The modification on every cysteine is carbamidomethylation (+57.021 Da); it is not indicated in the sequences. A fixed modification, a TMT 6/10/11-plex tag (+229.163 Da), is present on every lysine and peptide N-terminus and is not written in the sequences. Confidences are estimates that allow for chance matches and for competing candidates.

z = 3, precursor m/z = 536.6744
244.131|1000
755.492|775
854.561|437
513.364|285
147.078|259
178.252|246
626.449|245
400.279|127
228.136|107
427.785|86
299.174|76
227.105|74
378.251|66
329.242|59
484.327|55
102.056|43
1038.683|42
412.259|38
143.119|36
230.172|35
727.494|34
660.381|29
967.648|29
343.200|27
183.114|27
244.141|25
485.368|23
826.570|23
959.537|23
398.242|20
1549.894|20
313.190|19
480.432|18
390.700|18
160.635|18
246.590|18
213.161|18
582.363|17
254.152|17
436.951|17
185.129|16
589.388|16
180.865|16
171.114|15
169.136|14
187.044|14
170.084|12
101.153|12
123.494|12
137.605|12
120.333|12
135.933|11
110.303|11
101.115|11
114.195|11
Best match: VALLEVLAVGAVPQ, probability 99%
Chemical formula: C72[13C]4H131N16[15N]O20
Calculated monoisotopic mass: 1606.9861 Da
Precursor error: +9.5 ppm
Cleavages seen: 11 of 13
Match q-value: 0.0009
Species: Desulfitobacterium hafniense
Precursor neutral mass: 1607.001 Da
Specificity: one end was not made by the enzyme
Order not shown by the fragments: V9-A11
Peak identities: imm E (102.056), int. AV-CO (143.119), y(1) (147.078), int. AV (171.114), int. AL (185.129), int. VL (213.161), y(2)-NH3 (227.105), int. AVG (228.136), cleaved tag (230.172), y(2) (244.131), int. AVGA (299.174), b(1) (329.242), y(3) (343.200), b(2) (400.279), a(3) (485.368), b(3) (513.364), b(4) (626.449), a(5) (727.494), b(5) (755.492), a(6) (826.570), b(6) (854.561), b(7) (967.648), b(8) (1038.683)

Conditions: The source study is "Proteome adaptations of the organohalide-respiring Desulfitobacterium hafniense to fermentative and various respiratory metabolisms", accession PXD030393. Source organism: Desulfitobacterium hafniense DCB-2. Conditions of this sample: strain: DCB-2; material: cells; extract: OFF-Gel peptide fraction; fraction: 01. Proteins were proteolysed with trypsin. Spectra from Orbitrap Fusion Lumos, fragmentation method HCD.